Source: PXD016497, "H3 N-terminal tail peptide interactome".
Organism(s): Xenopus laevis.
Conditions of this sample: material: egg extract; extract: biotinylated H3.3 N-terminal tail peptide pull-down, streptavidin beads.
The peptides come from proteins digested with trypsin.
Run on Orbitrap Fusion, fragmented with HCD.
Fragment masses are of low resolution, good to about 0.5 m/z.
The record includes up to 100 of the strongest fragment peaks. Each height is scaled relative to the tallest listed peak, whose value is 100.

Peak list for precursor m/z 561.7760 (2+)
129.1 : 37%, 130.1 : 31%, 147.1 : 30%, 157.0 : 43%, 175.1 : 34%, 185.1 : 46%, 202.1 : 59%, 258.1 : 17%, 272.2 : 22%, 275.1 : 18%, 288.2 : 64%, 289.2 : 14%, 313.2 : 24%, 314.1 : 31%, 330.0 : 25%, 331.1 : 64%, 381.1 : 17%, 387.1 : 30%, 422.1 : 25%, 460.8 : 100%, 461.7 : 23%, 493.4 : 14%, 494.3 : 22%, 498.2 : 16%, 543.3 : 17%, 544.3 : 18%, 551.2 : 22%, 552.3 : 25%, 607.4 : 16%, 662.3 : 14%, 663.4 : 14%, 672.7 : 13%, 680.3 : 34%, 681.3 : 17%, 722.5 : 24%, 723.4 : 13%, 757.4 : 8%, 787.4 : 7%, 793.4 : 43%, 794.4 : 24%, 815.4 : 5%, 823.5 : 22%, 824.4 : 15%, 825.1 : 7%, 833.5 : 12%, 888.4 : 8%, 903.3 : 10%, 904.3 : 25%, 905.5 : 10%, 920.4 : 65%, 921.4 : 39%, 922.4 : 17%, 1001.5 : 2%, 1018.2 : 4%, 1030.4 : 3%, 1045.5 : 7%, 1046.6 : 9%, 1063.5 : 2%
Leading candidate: SNQLEEFQK
Posterior probability: 99%
PTMs: none | Formula: C48H75N13O18 | Explained intensity: 35% | Bonds covered: 7 of 8 | Neutral mass: 1121.537 Da | Order taken from the database: S1-N2
Identified fragments: 202.1 is b2, 185.1 is b2-NH3, 793.4 is y6, 921.4 is y7, 129.1 is y1-H2O, 680.3 is y5, 147.1 is y1, 330.0 is b3, 422.1 is y3, 313.2 is b3-NH3, 794.4 is y6 iso1, 551.2 is y4, 275.1 is y2, 922.4 is y7 iso1, 681.3 is y5 iso1, 258.1 is y2-NH3